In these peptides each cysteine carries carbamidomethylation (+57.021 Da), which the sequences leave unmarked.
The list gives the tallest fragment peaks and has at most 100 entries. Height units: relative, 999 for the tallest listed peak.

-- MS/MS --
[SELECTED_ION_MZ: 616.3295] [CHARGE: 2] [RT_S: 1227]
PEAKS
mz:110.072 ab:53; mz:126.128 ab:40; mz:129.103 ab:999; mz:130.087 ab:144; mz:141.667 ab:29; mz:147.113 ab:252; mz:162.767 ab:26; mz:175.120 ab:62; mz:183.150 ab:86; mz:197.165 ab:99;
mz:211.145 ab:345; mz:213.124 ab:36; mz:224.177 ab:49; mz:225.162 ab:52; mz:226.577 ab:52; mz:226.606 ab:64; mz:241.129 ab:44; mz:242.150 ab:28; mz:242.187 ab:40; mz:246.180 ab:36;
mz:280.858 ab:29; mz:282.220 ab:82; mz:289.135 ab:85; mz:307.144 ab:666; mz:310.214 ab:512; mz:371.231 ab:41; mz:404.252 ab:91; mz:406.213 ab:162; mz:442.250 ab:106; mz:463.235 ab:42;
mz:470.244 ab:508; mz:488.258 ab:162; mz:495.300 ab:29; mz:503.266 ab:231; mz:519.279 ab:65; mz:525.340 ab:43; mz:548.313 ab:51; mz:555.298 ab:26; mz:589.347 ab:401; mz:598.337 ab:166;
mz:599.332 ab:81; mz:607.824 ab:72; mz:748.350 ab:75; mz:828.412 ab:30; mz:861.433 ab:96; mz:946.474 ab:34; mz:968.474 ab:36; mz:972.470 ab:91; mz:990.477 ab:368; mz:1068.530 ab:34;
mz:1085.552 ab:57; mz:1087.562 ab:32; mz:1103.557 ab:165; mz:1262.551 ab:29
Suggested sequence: KIELNDDGTVK
Conf.: 0.99
Mods: none
Molecular formula: C52H90N14O20
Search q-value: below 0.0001
Measured neutral mass: 1230.644 Da
Order not shown by the fragments: N5-D6, G8-T9
Fragment ions:
129.103  y1-H2O
130.087  y1-NH3
147.113  y1
224.177  b2-H2O
225.162  b2-NH3
242.187  b2
246.180  y2
371.231  b3
404.252  y4
519.279  y5
607.824  parent-NH3++
748.350  y7
828.412  b7
861.433  y8
968.474  b9-H2O
972.470  y9-H2O
990.477  y9
1068.530  b10-NH3
1085.552  b10
1103.557  y10

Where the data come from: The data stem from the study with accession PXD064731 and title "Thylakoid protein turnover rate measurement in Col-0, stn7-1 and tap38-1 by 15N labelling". Source species: Arabidopsis thaliana. The sample: strain: Col-0; genotype: wild type; treatment: 15N metabolic labelling. The protease here was trypsin. Mass spectrometer: Orbitrap Exploris 240. Fragmentation method: HCD.